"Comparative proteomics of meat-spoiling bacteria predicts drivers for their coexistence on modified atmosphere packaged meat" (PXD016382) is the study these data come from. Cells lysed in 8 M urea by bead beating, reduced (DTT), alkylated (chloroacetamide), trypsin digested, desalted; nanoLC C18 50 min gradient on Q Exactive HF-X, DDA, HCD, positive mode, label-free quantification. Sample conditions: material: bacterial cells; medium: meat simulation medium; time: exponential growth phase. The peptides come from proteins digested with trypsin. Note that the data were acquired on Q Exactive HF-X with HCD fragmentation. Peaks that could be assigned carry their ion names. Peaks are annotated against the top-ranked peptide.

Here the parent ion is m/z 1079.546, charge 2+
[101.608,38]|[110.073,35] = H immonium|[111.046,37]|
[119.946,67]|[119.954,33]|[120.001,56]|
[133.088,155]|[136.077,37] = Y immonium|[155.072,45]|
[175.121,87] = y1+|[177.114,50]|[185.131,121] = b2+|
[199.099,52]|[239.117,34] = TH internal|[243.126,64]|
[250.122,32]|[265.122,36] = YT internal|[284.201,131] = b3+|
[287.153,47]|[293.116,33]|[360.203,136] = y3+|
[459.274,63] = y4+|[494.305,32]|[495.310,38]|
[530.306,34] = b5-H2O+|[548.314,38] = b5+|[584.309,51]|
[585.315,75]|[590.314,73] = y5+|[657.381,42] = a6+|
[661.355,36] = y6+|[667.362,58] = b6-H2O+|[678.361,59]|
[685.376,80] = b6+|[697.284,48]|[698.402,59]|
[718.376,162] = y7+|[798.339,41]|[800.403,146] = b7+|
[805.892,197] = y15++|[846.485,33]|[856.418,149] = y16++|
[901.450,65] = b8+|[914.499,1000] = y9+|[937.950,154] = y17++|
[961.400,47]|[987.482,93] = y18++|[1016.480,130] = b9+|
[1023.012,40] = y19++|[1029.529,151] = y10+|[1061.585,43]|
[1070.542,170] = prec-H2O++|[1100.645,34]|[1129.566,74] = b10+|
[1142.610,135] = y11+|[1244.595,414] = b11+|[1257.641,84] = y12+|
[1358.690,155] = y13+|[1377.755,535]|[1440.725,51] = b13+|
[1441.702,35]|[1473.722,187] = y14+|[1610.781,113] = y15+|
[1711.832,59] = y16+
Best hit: IAVYTHDTDLDPVGAMVGQR
Certainty: secure, 99%
Matched intensity: 72% | Measured neutral mass: 2157.077 Da | Order taken from the database: P12-V13, G18-Q19